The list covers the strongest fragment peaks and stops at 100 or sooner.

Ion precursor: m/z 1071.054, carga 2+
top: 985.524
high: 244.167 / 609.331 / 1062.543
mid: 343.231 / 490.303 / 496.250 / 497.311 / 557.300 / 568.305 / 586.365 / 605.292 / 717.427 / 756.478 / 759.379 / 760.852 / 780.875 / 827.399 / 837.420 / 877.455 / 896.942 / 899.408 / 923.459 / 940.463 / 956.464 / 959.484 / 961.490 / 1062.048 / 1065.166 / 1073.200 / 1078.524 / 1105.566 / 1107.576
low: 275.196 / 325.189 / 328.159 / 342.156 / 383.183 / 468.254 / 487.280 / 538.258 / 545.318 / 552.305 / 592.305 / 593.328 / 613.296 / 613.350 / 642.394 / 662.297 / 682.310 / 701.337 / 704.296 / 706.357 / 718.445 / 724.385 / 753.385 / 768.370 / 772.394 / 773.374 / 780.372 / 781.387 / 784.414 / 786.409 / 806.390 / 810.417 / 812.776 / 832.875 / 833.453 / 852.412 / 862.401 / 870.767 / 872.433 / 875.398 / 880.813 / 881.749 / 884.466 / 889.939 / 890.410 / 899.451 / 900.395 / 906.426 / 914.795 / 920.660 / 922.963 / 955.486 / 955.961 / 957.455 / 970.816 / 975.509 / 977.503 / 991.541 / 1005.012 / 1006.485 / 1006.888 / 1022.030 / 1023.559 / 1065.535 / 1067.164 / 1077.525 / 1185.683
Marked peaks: 244.167 [y2 +PK], 343.231 [y3 +V], 490.303 [y4 +F], 717.427 [y6 +NL], 877.455 [y7 +C[+57.0215]], 1105.566 [y9 +DI], 985.524 [y18^2+], 496.250 [b6], 609.331 [b7 +L], 852.412 [b9 +NE], 923.459 [b10 +A], 586.365 [y5-NH3], 592.305 [b7-NH3], 706.357 [b8-NH3], 906.426 [b10-NH3], 468.254 [a6], 1062.048 [p-H2O^2+], 1062.543 [p-NH3^2+]
Possible identities:
1) GNPGGLLNEAIDIC[+57.0215]NLFVPK: very high, 99%
Chemical formula: C95H153N25O29S
Calculated monoisotopic mass: 2140.0987 Da
Matched intensity: 35%
Bond coverage: 11 of 19
Observed mass: 2140.093 Da

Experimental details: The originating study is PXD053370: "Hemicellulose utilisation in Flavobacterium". The sample was taken from Flavobacterium sp. F52. Sample conditions: material: whole cells; medium: minimal A medium with glucose. Proteins were subjected to digestion with trypsin. The measurements were made on Orbitrap Fusion.